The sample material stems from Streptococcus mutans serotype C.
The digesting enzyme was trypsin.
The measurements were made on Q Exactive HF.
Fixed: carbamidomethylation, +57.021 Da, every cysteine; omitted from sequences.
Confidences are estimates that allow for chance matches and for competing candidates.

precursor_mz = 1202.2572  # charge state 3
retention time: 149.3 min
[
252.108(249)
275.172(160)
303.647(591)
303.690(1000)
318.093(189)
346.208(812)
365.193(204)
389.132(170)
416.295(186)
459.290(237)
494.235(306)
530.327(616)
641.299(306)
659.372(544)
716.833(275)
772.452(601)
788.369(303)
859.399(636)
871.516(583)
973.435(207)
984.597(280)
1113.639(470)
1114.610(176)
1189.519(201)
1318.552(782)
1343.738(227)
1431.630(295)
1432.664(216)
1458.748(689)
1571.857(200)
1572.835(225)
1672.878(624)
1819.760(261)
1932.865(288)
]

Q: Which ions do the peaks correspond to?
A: 346.208 -> y3, 1318.552 -> b11, 1458.748 -> y13, 859.399 -> b7, 1672.878 -> y15, 530.327 -> y5, 772.452 -> y7, 871.516 -> y8, 659.372 -> y6, 1113.639 -> y10, 494.235 -> b4, 641.299 -> b5, 788.369 -> b6, 1431.630 -> b12, 1932.865 -> b17, 984.597 -> y9, 1819.760 -> b16, 252.108 -> b2, 459.290 -> y4, 1343.738 -> y12, 973.435 -> b8, 365.193 -> b3, 1189.519 -> b10, 1571.857 -> y14, 318.093 -> int. SDD, 275.172 -> y2

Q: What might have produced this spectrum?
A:
1) NHIEFFANTDEISDDAITLDTEELVLEAIAQK - almost certain

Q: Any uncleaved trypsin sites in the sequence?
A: None present.

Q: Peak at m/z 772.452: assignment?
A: The peak at m/z 772.452 comes from y7, that is, the last 7 residues (LEAIAQK), charge 1+.

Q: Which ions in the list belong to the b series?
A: b2, b3, b4, b5, b6, b7, b8, b10, b11, b12, b16 and b17.